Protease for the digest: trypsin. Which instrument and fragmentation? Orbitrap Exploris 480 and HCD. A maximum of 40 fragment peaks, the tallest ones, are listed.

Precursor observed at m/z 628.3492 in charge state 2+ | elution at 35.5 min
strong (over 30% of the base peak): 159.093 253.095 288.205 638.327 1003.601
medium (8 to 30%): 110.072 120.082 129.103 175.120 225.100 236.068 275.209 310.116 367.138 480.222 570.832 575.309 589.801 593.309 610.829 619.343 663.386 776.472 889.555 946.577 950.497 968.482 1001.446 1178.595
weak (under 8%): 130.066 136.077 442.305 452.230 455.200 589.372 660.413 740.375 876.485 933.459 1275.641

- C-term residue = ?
  Arginine [R].

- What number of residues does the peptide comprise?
  It has 11 residues.

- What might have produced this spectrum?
  DHGGLIFIDLR (high)

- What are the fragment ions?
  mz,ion
110.072,imm(H)
120.082,imm(F)
175.120,y1
225.100,a2
253.095,b2
288.205,y2
310.116,b3
367.138,b4
452.230,a5
480.222,b5
570.832,y10^2
593.309,b6
619.343,precursor-H2O^2
663.386,y5
740.375,b7
776.472,y6
889.555,y7
946.577,y8
968.482,b9
1003.601,y9

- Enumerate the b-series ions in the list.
  b2, b3, b4, b5, b6, b7 and b9.

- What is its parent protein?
  Aspartate--tRNA(Asp/Asn) ligase (aspS, A0A1M4Y7V6, Desulfofundulus australicus), residues 37 to 47 (shared; other genes: 3).

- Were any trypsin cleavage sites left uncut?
  None.